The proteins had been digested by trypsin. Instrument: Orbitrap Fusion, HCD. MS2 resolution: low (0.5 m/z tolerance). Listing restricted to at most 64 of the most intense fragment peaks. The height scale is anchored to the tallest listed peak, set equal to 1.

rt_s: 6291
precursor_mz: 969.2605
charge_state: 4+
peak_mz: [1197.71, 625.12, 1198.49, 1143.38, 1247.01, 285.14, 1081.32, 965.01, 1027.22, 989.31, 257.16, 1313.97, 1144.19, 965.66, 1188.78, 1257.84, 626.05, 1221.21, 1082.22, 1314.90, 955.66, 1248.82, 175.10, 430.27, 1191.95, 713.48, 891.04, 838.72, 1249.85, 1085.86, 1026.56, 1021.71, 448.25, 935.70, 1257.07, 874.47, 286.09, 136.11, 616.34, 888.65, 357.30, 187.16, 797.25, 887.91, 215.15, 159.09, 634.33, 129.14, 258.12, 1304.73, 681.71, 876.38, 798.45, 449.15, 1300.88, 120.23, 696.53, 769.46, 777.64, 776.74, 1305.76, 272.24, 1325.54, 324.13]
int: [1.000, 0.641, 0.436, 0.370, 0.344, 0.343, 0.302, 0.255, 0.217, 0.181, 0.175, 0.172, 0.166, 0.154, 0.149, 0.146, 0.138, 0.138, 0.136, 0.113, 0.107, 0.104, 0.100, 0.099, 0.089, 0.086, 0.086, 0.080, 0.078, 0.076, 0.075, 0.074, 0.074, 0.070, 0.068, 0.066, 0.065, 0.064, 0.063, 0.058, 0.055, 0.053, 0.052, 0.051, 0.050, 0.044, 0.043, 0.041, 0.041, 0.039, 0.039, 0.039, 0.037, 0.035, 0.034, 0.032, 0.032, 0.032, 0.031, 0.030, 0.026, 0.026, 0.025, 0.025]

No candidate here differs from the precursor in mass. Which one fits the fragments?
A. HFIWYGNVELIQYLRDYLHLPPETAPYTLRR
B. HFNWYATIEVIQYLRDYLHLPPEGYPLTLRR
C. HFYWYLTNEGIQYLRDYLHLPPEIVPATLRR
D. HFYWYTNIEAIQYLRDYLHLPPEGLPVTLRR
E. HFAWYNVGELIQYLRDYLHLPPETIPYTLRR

Option C, HFYWYLTNEGIQYLRDYLHLPPEIVPATLRR.

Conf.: 0.99
Fragment annotation:
  175.10 y1
  713.48 y6
  357.30 y6^2+
  1248.82 y11
  625.12 y11^2+
  887.91 y15^2+
  989.31 y25^3+
  1081.32 y27^3+
  1143.38 y28^3+
  1197.71 y29^3+
  285.14 b2
  448.25 b3
  634.33 b4
  797.25 b5
  1188.78 b18^2+
  1257.07 b19^2+
  838.72 b19^3+
  1313.97 b20^2+
  430.27 b3-H2O
  1304.73 b20-H2O^2+
  257.16 a2
  965.01 precursor-H2O^4+
  120.23 immonium F
  136.11 immonium Y
  159.09 immonium W
  1249.85 y11 M+1